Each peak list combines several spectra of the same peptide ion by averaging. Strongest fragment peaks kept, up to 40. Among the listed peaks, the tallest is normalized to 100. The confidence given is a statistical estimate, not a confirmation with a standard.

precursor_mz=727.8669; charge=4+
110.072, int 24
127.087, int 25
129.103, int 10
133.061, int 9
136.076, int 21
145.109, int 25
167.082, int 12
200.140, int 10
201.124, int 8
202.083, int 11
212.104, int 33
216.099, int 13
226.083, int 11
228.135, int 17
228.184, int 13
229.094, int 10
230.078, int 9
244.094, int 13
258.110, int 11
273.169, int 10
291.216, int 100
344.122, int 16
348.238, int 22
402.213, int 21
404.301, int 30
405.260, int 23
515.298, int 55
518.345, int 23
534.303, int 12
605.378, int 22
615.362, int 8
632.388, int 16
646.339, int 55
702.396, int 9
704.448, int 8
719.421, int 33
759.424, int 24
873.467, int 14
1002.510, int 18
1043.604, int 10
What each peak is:
291.216	y(1) +K(itraq4)
404.301	y(2) +L
518.345	y(3) +N
632.388	y(4) +N
719.421	y(5) +S
1043.604	y(8) +PNI
273.169	b(1) +(itraq4)-Q
402.213	b(2) +E
515.298	b(3) +L
646.339	b(4) +M
759.424	b(5) +L
873.467	b(6) +N
1002.510	b(7) +E
615.362	y(4)-NH3
702.396	y(5)-NH3
200.140	int LN-CO
201.124	int IS
202.083	int SN
212.104	int PN
216.099	int NT
226.083	int NE-H2O
228.135	int LN
229.094	int NN
244.094	int NE
258.110	int QE
145.109	whole tag
First choice: (itraq4)-QELMLNEM(ox)NTMLQEPNISNNLK(itraq4) (weak, 50%); or (itraq4)-QELMLNEMNTM(ox)LQEPNISNNLK(itraq4) (weak, 50%)
Protein match: Aminopeptidase N (M1AAP, O96935)
Location: 1054-1075

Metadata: The sample derives from Plasmodium falciparum. The method of fragmentation was HCD.